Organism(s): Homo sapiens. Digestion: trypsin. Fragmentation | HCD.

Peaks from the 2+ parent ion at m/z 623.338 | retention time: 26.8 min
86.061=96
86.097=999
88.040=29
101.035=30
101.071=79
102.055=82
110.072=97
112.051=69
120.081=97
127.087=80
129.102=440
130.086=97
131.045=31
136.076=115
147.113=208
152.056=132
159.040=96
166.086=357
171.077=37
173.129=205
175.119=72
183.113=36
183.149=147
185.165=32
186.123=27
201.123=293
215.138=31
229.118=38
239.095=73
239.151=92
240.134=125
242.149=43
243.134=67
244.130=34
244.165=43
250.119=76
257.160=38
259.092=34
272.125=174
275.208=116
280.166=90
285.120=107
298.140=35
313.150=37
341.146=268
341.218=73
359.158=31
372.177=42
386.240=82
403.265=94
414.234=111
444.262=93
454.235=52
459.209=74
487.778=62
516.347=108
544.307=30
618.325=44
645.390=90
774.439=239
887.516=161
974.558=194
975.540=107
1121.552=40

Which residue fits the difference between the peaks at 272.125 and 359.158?
The peaks are 87.033 apart, matching serine (S) with residue mass 87.032.

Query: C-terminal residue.
K = lysine.

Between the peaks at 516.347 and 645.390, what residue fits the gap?
Gap of 129.043 observed, consistent with residue mass 129.043 for glutamate (E).

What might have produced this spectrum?
1. [Carbamyl]-DLSLEEIQKK (99%)

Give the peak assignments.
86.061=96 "?"
86.097=999 "Imm-L/I"
88.040=29 "Imm-D"
101.035=30 "?"
101.071=79 "Imm-Q"
102.055=82 "Imm-E"
110.072=97 "?"
112.051=69 "?"
120.081=97 "?"
127.087=80 "?"
129.102=440 "y1-H2O"
130.086=97 "y1-NH3"
131.045=31 "a1"
136.076=115 "?"
147.113=208 "y1"
152.056=132 "?"
159.040=96 "b1"
166.086=357 "?"
171.077=37 "?"
173.129=205 "LS-CO internal"
175.119=72 "?"
183.113=36 "LS-H2O internal"
183.149=147 "?"
185.165=32 "?"
186.123=27 "?"
201.123=293 "LS internal"
215.138=31 "LE-CO internal"
229.118=38 "?"
239.095=73 "?"
239.151=92 "?"
240.134=125 "?"
242.149=43 "IQ internal"
243.134=67 "LE internal"
244.130=34 "a2"
244.165=43 "?"
250.119=76 "?"
257.160=38 "QK internal"
259.092=34 "EE internal"
272.125=174 "b2"
275.208=116 "y2"
280.166=90 "?"
285.120=107 "?"
298.140=35 "?"
313.150=37 "?"
341.146=268 "b3-H2O"
341.218=73 "?"
359.158=31 "b3"
372.177=42 "LEE internal"
386.240=82 "y3-NH3"
403.265=94 "y3"
414.234=111 "?"
444.262=93 "y7(2+)"
454.235=52 "b4-H2O"
459.209=74 "SLEE internal"
487.778=62 "y8(2+)"
516.347=108 "y4"
544.307=30 "?"
618.325=44 "?"
645.390=90 "y5"
774.439=239 "y6"
887.516=161 "y7"
974.558=194 "y8"
975.540=107 "?"
1121.552=40 "?"

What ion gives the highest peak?
Peak at m/z 86.097, assigned Imm-L/I: the immonium ion of leucine or isoleucine.

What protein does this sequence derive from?
Stathmin (STMN1, P16949), residues 44 to 53; it is shared, with other genes numbering 1.

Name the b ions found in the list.
b1, b2 and b3.